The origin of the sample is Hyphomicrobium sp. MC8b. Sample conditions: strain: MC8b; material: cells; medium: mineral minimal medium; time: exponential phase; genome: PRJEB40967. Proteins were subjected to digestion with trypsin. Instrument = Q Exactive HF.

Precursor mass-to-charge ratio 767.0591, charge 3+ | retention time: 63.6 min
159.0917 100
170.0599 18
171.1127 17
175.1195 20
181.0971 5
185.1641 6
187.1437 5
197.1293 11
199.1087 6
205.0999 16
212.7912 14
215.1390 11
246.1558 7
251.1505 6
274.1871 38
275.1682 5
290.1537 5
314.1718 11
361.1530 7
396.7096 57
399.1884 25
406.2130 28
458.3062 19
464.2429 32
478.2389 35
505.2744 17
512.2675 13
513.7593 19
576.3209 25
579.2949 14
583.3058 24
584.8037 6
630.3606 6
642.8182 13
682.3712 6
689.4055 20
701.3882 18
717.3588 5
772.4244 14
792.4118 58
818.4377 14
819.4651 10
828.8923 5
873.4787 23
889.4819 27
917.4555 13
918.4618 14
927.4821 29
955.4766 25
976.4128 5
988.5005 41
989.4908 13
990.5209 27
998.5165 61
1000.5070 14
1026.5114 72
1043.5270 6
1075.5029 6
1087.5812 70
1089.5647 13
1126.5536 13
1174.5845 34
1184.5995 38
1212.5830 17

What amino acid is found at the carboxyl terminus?
Lysine, K.

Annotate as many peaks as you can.
275.1682 (y3), 406.2130 (y4), 505.2744 (y5), 576.3209 (y6), 689.4055 (y7), 818.4377 (y8), 889.4819 (y9), 990.5209 (y10), 1087.5812 (y11), 918.4618 (y17^2+), 251.1505 (b2), 579.2949 (b5), 290.1537 (b5^2+), 792.4118 (b7), 396.7096 (b7^2+), 955.4766 (b8), 478.2389 (b8^2+), 1026.5114 (b9), 513.7593 (b9^2+), 1212.5830 (b10), 927.4821 (a8), 998.5165 (a9), 1184.5995 (a10), 171.1127 (int(AV)), 181.0971 (int(PT-H2O)), 199.1087 (int(PT)), 314.1718 (int(AEI)), 399.1884 (int(PTAE)), 512.2675 (int(PTAEI)), 583.3058 (int(PTAEIA)), 159.0917 (immonium W)

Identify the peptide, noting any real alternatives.
HIRGDVNYAWPTAEIAVMGAK, probability 0.99